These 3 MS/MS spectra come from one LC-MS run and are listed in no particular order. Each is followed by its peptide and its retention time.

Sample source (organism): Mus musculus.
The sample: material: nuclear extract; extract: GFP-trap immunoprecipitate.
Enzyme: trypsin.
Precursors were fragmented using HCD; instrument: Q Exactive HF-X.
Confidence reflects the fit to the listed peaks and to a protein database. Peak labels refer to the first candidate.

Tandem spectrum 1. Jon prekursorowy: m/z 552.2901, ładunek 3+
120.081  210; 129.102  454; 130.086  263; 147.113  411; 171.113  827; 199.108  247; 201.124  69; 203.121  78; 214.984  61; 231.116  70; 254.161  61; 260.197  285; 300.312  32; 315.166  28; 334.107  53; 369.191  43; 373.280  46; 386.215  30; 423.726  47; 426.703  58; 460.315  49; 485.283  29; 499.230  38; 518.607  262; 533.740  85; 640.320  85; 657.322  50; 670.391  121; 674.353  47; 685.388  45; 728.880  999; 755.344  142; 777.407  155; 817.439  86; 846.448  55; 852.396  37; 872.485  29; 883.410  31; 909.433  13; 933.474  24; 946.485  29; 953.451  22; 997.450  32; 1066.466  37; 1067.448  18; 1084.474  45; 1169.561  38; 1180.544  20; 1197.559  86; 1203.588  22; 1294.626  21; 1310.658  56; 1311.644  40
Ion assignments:
129.10 y1-18
130.09 y1-17
147.11 y1
171.11 a2
199.11 b2
201.12 int(SL)
254.16 int(PR)
260.20 y2
315.17 int(NSL)
373.28 y3
460.32 y4
518.61 y13^3+
640.32 int(PRWAE)
685.39 y6-17
728.88 y12^2+
755.34 int(PRWAED)
777.41 y13^2+
817.44 y7
946.49 y8
953.45 b8
1203.59 y10
Putative peptide: TPPRWAEDQNSLLK
Chance of being right: 99%
Competing matches: none found
RT: 44.7 min

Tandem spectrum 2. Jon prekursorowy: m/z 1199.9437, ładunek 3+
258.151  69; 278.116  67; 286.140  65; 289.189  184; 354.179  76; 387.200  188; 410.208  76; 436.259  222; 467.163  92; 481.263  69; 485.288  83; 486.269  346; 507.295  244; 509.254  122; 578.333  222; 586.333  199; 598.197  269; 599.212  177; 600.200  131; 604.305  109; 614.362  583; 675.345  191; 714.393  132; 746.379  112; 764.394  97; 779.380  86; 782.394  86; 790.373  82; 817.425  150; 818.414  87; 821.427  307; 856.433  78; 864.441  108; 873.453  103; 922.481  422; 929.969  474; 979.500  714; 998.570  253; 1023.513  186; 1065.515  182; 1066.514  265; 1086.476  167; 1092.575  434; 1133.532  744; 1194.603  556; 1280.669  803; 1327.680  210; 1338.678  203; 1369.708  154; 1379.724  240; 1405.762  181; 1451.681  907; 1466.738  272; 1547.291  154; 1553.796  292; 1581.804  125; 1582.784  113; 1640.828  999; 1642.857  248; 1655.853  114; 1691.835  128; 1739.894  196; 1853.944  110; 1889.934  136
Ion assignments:
258.15 b2
286.14 int(PST)
289.19 y3
387.20 b3
436.26 y4
486.27 b4
507.30 y5
578.33 y6
614.36 b5
821.43 y8
864.44 b17-17^2+
922.48 y9
929.97 b18^2+
979.50 b19^2+
998.57 b9
1066.51 b21^2+
1092.58 y11
1280.67 y13
1338.68 b27^2+
1379.72 y14
1553.80 y16
1581.80 b32^2+
1640.83 y17
1739.89 y18
1853.94 y19
Putative peptide: RTEVKPSTVISGNSSSNNVSSSVTSGLTGWAAFAAK
Chance of being right: 99%
Competing matches: none found
RT: 67.6 min

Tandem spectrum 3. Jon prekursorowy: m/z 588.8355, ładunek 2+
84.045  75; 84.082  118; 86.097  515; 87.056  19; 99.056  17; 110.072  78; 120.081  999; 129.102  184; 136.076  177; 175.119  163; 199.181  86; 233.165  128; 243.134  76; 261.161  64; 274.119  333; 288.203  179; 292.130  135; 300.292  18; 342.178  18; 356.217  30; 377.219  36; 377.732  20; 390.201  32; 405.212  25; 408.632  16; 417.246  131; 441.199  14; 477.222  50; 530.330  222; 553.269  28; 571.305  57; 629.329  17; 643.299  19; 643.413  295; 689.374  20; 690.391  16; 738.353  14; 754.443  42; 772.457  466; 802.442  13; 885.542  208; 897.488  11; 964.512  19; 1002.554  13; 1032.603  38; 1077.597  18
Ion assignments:
84.05 immonium E-18
86.10 immonium L/I
120.08 immonium F
175.12 y1
233.17 int(FL-28)
243.13 int(LE)
261.16 int(FL)
274.12 b3-18
288.20 y2
292.13 b3
356.22 int(LEL)
377.22 a4
390.20 int(FLE)
405.21 b4
417.25 y3
530.33 y4
629.33 b6-18
643.41 y5
754.44 y6-18
772.46 y6
885.54 y7
1002.55 b9
1032.60 y8
Putative peptide: GSFLELLELR
Chance of being right: 99%
Competing matches: none found
RT: 91.1 min